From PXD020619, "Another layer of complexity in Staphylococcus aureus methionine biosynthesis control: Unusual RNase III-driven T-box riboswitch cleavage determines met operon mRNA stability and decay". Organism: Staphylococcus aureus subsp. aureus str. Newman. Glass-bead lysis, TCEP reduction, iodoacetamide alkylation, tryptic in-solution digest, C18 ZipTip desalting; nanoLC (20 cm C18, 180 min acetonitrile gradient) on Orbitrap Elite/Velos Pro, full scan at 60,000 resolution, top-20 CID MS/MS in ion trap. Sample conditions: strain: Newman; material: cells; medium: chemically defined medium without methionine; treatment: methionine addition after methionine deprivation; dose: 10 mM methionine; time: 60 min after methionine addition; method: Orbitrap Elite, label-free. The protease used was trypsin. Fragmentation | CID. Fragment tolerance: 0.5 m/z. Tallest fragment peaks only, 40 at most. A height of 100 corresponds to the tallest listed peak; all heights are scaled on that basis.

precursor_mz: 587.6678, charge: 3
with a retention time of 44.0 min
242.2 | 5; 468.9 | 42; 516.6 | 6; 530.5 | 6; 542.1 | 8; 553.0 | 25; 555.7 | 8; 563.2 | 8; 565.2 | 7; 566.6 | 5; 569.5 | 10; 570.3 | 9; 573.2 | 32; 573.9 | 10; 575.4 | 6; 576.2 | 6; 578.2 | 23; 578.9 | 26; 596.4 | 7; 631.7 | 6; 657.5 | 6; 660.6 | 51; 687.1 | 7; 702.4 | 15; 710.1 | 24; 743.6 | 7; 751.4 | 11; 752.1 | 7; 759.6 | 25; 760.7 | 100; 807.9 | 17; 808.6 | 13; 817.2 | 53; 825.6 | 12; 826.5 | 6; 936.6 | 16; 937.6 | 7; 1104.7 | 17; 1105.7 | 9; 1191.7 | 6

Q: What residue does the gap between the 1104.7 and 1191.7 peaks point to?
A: A gap of 87.0 fits serine (S), residue mass 87.0.

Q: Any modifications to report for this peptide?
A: No modification to report.

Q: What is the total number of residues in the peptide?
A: 17 residues long.

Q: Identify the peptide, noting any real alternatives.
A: KITVGASPAPHAEILEK
P(correct): 99%

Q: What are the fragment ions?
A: y6 at 702.4 | y8 at 936.6 | y8^2 at 468.9 | y10 at 1104.7 | y10^2 at 553.0 | y11 at 1191.7 | y11^2 at 596.4 | y13^2 at 660.6 | y14^2 at 710.1 | y15^2 at 760.7 | y16^2 at 817.2 | b2 at 242.2 | b7 at 657.5 | b9 at 825.6 | b11^2 at 530.5 | b14^2 at 687.1 | b15^2 at 743.6 | y15-18^2 at 751.4 | b16^2 or y16-18^2 at 807.9 | b9 isotope at 826.5 | y8 isotope at 937.6 | y10 isotope at 1105.7

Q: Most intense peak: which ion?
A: m/z 760.7 = y15^2; the last 15 residues (TVGASPAPHAEILEK), charge 2+.

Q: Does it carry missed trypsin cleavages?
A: Yes, 1: after K1.